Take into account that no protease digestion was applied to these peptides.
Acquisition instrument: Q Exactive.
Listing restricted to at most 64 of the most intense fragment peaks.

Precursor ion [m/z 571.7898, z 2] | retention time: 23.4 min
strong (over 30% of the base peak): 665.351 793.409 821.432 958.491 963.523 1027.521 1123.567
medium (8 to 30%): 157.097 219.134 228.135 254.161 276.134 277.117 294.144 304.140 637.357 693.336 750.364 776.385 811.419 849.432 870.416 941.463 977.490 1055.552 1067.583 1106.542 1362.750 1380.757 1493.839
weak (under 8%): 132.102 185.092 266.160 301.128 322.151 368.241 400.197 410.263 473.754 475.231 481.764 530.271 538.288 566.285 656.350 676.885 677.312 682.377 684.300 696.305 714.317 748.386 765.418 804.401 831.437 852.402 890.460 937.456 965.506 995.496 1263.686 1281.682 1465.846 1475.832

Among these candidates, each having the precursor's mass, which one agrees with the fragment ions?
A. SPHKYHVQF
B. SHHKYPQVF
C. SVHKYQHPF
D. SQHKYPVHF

A

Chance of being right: 99%
Marked peaks: 157.097 is a2 | 185.092 is b2 | 276.134 is y2-H2O | 277.117 is y2-NH3 | 294.144 is y2 | 304.140 is b3-H2O | 322.151 is b3 | 400.197 is int. YHV | 530.271 is y4 | 566.285 is int. HKYH | 693.336 is y5 | 750.364 is b6 | 804.401 is y6-NH3 | 821.432 is y6 | 831.437 is b7-H2O | 849.432 is b7 | 941.463 is y7-NH3 | 958.491 is y7 | 977.490 is b8 | 1055.552 is y8